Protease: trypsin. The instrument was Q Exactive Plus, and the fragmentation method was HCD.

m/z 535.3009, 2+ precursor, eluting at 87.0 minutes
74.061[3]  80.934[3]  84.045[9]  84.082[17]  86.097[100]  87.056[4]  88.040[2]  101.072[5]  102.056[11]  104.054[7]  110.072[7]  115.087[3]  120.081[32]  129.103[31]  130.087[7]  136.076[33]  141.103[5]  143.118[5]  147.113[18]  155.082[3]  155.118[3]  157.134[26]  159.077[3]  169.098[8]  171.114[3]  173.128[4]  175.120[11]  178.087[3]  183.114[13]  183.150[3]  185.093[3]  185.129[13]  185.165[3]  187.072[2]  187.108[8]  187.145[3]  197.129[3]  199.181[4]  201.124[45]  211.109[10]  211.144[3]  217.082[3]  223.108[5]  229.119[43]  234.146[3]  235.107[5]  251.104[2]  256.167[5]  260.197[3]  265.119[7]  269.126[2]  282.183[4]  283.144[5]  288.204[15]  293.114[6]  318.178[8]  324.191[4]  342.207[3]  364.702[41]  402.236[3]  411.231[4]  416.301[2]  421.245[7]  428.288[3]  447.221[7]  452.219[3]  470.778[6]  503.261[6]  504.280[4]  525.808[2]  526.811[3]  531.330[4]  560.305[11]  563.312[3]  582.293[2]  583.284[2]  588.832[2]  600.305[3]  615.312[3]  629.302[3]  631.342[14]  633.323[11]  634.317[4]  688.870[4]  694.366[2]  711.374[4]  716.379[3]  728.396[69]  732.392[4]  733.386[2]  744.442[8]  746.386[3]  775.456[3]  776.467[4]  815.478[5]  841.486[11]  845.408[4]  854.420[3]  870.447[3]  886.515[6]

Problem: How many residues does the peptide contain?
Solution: Peptide length = 10 residues.

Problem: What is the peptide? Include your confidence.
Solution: EVLPALEGNK
Conf.: 0.99

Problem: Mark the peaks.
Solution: imm. E-H2O at 84.045 | imm. K-NH3 at 84.082 | imm. L/I at 86.097 | imm. N at 87.056 | a(1) at 102.056 | y(1)-H2O at 129.103 | y(1)-NH3 at 130.087 | int. PA-CO at 141.103 | y(1) at 147.113 | int. AL-CO at 157.134 | int. EG-CO at 159.077 | int. PA at 169.098 | int. LP-CO at 183.150 | int. AL at 185.129 | int. EG at 187.072 | a(2) at 201.124 | b(2)-H2O at 211.109 | int. LP at 211.144 | b(2) at 229.119 | int. LPA at 282.183 | y(3) at 318.178 | b(3)-H2O at 324.191 | b(3) at 342.207 | y(7) 2+ at 364.702 | y(8) 2+ at 421.245 | y(4) at 447.221 | y(9) 2+ at 470.778 | y(5) at 560.305 | int. PALEGN at 582.293 | y(6) at 631.342 | y(7)-NH3 at 711.374 | y(7) at 728.396 | y(8) at 841.486

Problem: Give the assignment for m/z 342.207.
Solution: m/z 342.207 is assigned as b(3), that is, the first 3 residues (EVL), charge 1+.

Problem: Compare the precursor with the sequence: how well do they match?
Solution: Calculation gives m/z 535.2980, hence an error of +5.3 ppm.

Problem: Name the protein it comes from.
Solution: Prefoldin subunit 2 (Pfdn2, O70591), residues 85 to 94.

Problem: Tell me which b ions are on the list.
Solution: b2 and b3.